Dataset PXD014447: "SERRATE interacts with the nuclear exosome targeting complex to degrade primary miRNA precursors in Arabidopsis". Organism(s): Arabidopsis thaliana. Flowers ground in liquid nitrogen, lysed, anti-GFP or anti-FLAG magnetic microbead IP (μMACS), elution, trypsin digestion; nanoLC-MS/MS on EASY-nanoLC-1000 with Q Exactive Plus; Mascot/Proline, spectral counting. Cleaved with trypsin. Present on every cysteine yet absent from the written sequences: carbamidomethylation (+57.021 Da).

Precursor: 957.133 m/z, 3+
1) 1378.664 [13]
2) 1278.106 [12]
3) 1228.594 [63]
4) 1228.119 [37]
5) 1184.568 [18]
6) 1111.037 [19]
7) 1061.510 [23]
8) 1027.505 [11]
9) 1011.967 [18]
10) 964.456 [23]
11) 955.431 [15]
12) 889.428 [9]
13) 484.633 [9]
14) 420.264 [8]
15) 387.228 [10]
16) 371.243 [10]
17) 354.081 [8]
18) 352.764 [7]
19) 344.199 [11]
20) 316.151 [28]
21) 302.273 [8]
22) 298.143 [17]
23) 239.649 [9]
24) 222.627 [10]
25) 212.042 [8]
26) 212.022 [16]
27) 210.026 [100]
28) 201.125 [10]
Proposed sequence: LSDVSFVVLDEADRMLDMGFEEPVR [0.90]
Chemical formula: C125H197N31O42S2 | Monoisotopic mass: 2868.3674 Da | Explained intensity: 36% | Cleavages seen: 10 of 24 | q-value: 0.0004 | Residues whose order the peaks leave open: V4-S5, D10-D17, M18-E22, P23-R25
Fragment matches: 201.125 [b2], 298.143 [b3-18], 316.151 [b3], 371.243 [y3], 955.431 [y16^2], 964.456 [y8], 1011.967 [y17^2], 1061.510 [y18^2], 1111.037 [y19^2], 1184.568 [y20^2], 1378.664 [y24^2]